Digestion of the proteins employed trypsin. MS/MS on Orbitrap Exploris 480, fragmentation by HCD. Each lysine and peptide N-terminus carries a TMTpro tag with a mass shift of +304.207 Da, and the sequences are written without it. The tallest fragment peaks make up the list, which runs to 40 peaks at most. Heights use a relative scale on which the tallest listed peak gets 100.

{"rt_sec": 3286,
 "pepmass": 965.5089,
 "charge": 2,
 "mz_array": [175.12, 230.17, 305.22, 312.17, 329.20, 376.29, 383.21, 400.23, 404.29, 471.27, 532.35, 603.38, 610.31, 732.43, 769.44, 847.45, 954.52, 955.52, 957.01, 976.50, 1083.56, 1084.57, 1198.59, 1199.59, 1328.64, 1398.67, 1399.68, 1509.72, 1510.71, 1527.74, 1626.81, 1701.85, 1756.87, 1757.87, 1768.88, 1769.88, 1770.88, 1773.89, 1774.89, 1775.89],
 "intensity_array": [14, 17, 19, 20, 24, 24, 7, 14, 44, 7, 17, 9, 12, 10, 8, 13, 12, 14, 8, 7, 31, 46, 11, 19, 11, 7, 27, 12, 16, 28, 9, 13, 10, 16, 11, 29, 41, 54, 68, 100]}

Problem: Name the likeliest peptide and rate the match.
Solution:
- VQAEDEANGLQAAPGR	99%

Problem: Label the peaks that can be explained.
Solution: b1 at 404.29 | y11 at 1083.56 | a1 at 376.29 | y3 at 329.20 | y3-NH3 at 312.17 | cleaved tag at 305.22 | b2 at 532.35 | y1 at 175.12 | y10 isotope at 955.52 | y4 at 400.23 | b5 at 847.45 | y10 at 954.52 | y12 at 1198.59 | b4 at 732.43 | b3 at 603.38 | y8 at 769.44 | prec-NH3 2+ at 957.01 | y14 at 1398.67 | b6 at 976.50 | y4-NH3 at 383.21 | y5 at 471.27

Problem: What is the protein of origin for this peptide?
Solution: CAP-Gly domain-containing linker protein 1 (Clip1, Q922J3), residues 128 to 143.

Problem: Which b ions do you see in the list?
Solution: b1, b2, b3, b4, b5 and b6.

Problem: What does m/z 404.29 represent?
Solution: Peak m/z 404.29 -> b1: the first residue (V), charge 1+.

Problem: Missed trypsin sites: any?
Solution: It has none.